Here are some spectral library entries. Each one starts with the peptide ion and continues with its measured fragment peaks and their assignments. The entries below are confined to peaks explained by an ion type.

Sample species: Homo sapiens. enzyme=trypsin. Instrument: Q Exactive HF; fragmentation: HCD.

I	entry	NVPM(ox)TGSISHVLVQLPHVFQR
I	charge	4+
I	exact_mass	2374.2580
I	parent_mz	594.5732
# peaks
(175.119, 6) [y(1)] (185.165, 6) [int(VL-CO)] (186.124, 55) [a(2)]
(207.125, 3) [int(PH-CO)] (209.139, 3) [int(HV-CO)] (213.159, 5) [int(VL)]
(214.119, 8) [b(2)] (225.098, 4) [int(SH)] (228.135, 5) [int(VQ)]
(235.120, 9) [int(PH)] (237.135, 3) [int(HV)] (245.095, 15) [int(PM(ox))]
(324.166, 3) [int(SHV)] (341.219, 7) [int(LVQ)] (343.689, 6) [y(5)^2]
(346.143, 4) [int(PM(ox)T)] (392.217, 20) [y(6)^2] (437.249, 2) [int(ISHV)]
(450.244, 15) [y(3)] (490.195, 2) [int(PM(ox)TGS)] (491.621, 2) [y(12)^3]
(491.956, 3) [y(12)^3+i] (504.277, 3) [y(8)-NH3^2] (541.293, 9) [y(19)^4]
(541.544, 13) [y(19)^4+i] (549.315, 18) [y(4)] (562.321, 4) [y(9)^2]
(603.280, 3) [int(PM(ox)TGSI)] (618.864, 8) [y(10)^2] (640.027, 6) [y(17)^3]
(668.395, 7) [y(11)^2] (686.376, 13) [y(5)] (721.390, 3) [y(19)^3]
(766.398, 6) [y(6)-NH3] (783.425, 100) [y(6)] (896.509, 20) [y(7)]
(959.536, 6) [y(17)^2] (1007.541, 6) [y(8)-NH3] (1024.569, 32) [y(8)]
(1123.637, 19) [y(9)] (1219.693, 3) [y(10)-NH3] (1236.720, 24) [y(10)]
(1335.780, 7) [y(11)]
Probability: 99%